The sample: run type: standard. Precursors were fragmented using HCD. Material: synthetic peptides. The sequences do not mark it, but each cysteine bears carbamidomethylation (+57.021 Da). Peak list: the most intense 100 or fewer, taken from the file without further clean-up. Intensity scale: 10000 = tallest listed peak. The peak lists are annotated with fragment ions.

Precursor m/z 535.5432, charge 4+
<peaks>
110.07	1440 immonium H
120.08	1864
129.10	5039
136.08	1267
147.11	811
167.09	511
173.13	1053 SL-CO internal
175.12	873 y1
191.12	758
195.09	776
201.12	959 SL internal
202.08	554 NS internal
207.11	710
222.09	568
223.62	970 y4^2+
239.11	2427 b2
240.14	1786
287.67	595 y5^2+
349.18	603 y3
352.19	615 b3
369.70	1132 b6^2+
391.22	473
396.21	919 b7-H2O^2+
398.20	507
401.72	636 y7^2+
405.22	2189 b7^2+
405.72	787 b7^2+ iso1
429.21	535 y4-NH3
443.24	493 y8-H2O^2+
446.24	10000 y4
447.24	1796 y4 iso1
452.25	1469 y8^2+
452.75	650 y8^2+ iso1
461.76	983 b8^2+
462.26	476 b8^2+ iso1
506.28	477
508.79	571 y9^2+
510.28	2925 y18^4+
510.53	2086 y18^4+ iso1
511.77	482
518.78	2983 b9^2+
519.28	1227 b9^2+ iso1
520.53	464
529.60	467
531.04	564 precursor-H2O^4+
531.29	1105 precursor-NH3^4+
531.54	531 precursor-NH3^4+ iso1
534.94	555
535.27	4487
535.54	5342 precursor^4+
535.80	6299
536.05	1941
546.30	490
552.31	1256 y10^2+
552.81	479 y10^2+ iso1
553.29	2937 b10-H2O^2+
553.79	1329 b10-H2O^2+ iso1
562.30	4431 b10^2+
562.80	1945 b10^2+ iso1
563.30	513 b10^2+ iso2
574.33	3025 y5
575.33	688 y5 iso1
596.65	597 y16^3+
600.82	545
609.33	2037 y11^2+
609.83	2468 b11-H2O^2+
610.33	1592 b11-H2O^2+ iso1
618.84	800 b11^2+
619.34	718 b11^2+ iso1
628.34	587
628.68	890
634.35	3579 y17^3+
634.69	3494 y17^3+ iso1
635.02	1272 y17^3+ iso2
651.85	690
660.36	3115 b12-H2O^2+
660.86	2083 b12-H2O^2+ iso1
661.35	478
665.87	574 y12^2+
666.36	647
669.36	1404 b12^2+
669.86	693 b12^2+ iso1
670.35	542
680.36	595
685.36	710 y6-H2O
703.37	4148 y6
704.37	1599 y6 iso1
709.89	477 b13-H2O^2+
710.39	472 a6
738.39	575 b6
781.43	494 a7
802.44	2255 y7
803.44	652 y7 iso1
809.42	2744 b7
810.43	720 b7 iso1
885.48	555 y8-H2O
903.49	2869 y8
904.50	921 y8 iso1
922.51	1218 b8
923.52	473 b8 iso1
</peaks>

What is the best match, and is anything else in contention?
THIRETAINSLTVEKPSSR
P(correct): 0.99
Alternatives: none in contention